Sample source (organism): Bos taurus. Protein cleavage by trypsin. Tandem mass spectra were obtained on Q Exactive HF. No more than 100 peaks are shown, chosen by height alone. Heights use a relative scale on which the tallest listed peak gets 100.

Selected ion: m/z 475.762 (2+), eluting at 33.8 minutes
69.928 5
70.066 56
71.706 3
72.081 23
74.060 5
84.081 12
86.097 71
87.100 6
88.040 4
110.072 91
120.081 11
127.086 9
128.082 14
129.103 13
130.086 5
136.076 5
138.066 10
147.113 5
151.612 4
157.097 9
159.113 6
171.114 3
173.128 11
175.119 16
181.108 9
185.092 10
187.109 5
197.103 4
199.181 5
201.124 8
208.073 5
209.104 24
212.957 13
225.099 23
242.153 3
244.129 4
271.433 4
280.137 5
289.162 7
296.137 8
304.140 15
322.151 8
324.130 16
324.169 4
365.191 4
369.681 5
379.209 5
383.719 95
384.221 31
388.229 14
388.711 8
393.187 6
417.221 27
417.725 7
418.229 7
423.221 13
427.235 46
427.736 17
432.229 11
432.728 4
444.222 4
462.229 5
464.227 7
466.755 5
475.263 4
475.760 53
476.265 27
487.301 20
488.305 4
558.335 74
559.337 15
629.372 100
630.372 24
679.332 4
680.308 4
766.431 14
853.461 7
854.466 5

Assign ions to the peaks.
70.066 (immonium P); 72.081 (immonium V); 110.072 (immonium H); 157.097 (a2); 171.114 (internal AV); 175.119 (y1); 181.108 (internal HA-CO); 185.092 (b2); 197.103 (internal SH-CO); 209.104 (internal HA); 225.099 (internal SH); 289.162 (y2); 296.137 (internal SHA); 304.140 (b3-H2O); 322.151 (b3); 365.191 (a4); 379.209 (internal HAAV); 383.719 (y7^2+); 384.221 (internal AVVN); 388.229 (y3); 393.187 (b4); 427.235 (y8^2+); 427.736 (y8^2+ isotope); 464.227 (b5); 466.755 (prec-H2O^2+); 475.760 (prec^2+); 476.265 (prec^2+ isotope); 487.301 (y4); 488.305 (y4 isotope); 558.335 (y5); 559.337 (y5 isotope); 629.372 (y6); 630.372 (y6 isotope); 766.431 (y7); 853.461 (y8); 854.466 (y8 isotope)

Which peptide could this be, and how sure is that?
* PSHAAVVNR - 99%

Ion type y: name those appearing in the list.
y1, y2, y3, y4, y5, y6, y7 and y8.

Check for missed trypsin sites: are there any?
There are none.

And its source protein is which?
Glycine N-acyltransferase (GLYAT, Q2KIR7), residues 174 to 182 (shared; other genes: 1).

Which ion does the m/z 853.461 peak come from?
The peak at m/z 853.461 belongs to y8, i.e. the last 8 residues (SHAAVVNR), charge 1+.